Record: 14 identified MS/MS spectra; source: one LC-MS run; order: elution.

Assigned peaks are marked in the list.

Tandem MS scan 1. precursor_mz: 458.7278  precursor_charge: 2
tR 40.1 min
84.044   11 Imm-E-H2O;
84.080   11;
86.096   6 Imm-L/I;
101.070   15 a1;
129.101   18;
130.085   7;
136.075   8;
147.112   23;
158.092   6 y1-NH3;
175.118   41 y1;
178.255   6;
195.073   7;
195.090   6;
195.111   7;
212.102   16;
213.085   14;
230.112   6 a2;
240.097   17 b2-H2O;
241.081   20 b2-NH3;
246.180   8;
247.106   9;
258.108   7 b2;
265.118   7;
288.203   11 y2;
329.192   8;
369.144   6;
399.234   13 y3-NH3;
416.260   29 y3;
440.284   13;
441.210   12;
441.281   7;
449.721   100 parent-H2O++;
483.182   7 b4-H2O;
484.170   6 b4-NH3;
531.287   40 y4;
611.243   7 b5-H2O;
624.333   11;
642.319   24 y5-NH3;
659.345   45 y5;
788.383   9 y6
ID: QEQDQIR
Confidence in the match: 99%
Molecular formula: C36H61N13O15
Mass error: +0.0 ppm
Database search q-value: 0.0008
Neutral mass: 915.441 Da

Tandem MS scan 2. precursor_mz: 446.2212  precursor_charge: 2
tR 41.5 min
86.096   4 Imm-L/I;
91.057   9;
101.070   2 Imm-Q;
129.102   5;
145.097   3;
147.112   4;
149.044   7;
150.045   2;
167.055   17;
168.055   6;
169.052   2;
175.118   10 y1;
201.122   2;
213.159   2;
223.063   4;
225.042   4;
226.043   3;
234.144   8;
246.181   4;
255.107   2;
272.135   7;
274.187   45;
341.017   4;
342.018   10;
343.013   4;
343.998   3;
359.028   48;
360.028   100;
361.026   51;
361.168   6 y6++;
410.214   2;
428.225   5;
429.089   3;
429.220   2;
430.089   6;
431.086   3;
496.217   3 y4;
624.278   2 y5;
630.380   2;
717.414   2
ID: LGPQSM(ox)SR
Confidence in the match: 90%
Molecular formula: C35H62N12O13S
Mass error: -0.2 ppm
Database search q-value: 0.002
Neutral mass: 890.428 Da

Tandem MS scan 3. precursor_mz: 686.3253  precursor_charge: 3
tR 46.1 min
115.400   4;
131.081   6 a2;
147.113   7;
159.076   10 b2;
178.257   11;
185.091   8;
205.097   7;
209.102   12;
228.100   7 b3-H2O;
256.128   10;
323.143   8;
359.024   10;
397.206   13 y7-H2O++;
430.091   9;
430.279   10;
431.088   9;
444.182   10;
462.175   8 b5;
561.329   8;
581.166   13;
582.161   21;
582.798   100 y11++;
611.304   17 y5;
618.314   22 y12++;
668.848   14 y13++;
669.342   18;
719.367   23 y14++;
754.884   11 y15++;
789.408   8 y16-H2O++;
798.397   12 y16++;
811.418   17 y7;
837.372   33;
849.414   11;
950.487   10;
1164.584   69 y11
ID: GTSDTSATTAPGAQTVHNQGR
Confidence in the match: 90%
Molecular formula: C81H133N29O34
Mass error: -1.4 ppm
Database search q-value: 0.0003
Neutral mass: 2055.954 Da

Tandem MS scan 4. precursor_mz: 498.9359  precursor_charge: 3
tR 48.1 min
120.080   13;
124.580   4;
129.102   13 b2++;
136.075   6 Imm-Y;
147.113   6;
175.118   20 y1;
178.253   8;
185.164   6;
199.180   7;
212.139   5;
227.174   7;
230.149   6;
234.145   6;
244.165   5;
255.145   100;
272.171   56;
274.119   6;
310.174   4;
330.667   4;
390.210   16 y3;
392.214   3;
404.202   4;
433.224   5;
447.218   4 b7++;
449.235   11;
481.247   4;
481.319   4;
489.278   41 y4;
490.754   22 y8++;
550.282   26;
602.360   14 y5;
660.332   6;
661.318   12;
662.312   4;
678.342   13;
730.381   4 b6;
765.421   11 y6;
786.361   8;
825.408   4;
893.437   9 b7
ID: KKEESQYIVSQR
Confidence in the match: 99%
Molecular formula: C64H107N19O22
Mass error: +1.4 ppm
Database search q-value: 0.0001
Neutral mass: 1493.786 Da

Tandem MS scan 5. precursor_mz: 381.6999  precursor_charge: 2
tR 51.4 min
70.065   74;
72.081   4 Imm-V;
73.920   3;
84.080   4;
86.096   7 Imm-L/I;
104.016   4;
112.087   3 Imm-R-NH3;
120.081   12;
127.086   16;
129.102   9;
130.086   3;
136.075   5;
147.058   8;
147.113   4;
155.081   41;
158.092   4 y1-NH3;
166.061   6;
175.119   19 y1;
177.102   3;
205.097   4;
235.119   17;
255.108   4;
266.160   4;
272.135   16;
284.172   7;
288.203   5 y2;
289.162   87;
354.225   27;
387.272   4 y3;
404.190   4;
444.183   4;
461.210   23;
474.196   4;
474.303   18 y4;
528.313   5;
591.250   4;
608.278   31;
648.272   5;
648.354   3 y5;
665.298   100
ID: GGC[+71.0371]SVLR
Confidence in the match: 90%
Neutral mass: 761.385 Da

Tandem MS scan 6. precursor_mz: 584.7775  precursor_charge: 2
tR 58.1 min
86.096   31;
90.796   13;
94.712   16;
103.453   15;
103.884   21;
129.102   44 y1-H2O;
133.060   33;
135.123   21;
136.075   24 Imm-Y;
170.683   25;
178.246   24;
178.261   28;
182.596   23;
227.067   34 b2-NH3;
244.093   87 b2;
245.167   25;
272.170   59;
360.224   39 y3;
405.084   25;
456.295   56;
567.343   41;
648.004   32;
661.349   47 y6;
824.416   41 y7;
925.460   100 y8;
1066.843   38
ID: DQTYDSVVNK
Confidence in the match: 90%
Molecular formula: C49H77N13O20
Mass error: -0.3 ppm
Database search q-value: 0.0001
Neutral mass: 1167.540 Da

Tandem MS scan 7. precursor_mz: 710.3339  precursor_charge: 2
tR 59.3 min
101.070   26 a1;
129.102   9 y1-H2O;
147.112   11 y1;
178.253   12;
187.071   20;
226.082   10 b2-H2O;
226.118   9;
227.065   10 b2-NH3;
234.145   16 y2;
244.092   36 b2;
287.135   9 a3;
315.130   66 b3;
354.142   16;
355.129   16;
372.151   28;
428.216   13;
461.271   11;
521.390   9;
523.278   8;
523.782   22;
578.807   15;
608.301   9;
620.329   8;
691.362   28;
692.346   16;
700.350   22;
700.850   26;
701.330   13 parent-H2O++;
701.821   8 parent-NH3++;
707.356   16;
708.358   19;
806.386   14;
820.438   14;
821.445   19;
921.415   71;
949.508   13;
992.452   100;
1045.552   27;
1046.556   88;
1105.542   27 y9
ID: QDAENEKEELSK
Confidence in the match: 90%
Molecular formula: C57H94N16O26
Mass error: +0.5 ppm
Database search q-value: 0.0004
Neutral mass: 1418.653 Da

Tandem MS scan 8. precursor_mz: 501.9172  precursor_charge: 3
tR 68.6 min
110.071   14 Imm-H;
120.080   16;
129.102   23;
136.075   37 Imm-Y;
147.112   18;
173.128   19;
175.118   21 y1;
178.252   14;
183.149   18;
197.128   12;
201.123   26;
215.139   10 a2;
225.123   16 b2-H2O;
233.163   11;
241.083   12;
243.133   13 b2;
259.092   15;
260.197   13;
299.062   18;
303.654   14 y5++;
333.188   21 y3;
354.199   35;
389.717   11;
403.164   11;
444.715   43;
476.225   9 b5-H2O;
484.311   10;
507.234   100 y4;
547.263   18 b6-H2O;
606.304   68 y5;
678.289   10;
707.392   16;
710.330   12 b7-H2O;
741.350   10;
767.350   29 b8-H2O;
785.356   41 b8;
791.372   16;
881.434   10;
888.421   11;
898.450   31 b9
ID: EIGHGAYGIVC[+71.0371]SAR
Confidence in the match: 90%
Neutral mass: 1502.730 Da

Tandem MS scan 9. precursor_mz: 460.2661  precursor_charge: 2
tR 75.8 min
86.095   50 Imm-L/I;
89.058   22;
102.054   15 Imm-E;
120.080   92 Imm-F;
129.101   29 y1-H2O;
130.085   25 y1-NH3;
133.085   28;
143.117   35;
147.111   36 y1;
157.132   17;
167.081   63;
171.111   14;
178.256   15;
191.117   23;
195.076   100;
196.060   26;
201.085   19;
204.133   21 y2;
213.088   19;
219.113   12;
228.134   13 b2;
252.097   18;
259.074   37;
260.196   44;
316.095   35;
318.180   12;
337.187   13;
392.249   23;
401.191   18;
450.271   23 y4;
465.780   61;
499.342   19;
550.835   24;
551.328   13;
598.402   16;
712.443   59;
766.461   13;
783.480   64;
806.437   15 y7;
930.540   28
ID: LNEIFVGK
Confidence in the match: 99%
Molecular formula: C43H70N10O12
Mass error: +0.2 ppm
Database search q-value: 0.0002
Neutral mass: 918.518 Da

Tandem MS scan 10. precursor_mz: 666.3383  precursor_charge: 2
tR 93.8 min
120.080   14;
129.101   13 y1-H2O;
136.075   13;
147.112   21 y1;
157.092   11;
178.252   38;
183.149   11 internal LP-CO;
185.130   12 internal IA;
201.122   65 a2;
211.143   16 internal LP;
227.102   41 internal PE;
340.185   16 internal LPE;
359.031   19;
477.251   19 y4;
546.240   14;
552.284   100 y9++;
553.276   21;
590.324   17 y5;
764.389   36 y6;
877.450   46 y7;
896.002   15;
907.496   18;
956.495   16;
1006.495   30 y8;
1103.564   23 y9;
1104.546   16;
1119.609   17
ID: DLPELC[+71.0371]IAQMK
Confidence in the match: 90%
Neutral mass: 1330.662 Da

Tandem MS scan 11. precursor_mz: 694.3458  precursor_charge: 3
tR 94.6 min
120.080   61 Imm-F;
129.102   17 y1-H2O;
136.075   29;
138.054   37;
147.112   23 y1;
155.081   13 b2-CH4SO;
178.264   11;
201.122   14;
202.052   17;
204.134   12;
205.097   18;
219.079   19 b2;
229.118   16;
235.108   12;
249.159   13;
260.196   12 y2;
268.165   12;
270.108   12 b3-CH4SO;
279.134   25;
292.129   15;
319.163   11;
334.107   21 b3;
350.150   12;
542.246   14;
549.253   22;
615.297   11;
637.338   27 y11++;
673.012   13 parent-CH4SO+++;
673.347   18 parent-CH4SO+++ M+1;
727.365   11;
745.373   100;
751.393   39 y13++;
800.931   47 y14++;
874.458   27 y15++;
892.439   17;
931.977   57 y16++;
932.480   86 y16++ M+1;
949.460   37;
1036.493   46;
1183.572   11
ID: AM(ox)DFVLDDRTDEGLNLLK
Confidence in the match: 90%
Molecular formula: C89H145N23O32S
Mass error: +0.4 ppm
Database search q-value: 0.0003
Neutral mass: 2080.016 Da

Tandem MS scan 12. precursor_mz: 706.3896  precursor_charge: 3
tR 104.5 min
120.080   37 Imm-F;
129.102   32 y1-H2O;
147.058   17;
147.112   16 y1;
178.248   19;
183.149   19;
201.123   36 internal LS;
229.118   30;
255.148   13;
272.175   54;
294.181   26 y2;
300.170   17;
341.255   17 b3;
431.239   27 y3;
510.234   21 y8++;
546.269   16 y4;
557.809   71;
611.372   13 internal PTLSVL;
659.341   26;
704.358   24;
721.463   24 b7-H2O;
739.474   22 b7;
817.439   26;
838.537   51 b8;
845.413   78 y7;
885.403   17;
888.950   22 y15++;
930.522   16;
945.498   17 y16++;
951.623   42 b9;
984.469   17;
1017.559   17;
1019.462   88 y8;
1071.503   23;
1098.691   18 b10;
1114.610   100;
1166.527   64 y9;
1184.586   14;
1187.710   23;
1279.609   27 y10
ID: KVLPTLSVLFC[+71.0371]GEIDHFK
Confidence in the match: 90%
Neutral mass: 2116.147 Da
Likely co-fragmented peptide: DILSVDYTDIMK (2+), giving b2 at 229.118, y7 at 885.403, y8 at 984.469, y9 at 1071.503, y10 at 1184.586

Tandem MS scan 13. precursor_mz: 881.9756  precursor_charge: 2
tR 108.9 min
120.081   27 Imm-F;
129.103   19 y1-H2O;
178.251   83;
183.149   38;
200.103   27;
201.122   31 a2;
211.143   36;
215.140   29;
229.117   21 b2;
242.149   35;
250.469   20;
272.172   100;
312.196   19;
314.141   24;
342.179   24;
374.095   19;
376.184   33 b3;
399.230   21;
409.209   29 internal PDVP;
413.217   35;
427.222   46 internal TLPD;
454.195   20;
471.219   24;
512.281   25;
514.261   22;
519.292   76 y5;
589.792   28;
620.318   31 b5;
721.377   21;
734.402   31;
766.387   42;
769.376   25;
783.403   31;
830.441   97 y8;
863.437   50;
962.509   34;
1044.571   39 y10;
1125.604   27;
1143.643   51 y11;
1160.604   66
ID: EVFMLVTLPDVPGAFK
Confidence in the match: 90%
Molecular formula: C84H131N17O22S
Mass error: -0.5 ppm
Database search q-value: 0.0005
Neutral mass: 1761.937 Da

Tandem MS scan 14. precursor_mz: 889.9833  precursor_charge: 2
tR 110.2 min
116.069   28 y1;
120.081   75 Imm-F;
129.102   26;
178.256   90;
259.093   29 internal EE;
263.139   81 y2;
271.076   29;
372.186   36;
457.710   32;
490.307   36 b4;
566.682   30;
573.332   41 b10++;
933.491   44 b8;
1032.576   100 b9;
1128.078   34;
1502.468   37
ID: KYVVSNLEVLEELFP
Confidence in the match: 90%
Molecular formula: C84H131N17O25
Mass error: +1.0 ppm
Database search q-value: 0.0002
Neutral mass: 1777.952 Da

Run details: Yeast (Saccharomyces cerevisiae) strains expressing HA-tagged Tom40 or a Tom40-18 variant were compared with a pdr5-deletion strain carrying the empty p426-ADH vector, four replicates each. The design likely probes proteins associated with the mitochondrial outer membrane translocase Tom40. Experimental condition: organism: Saccharomyces cerevisiae. The protease used was trypsin. For these spectra the fragmentation method was HCD.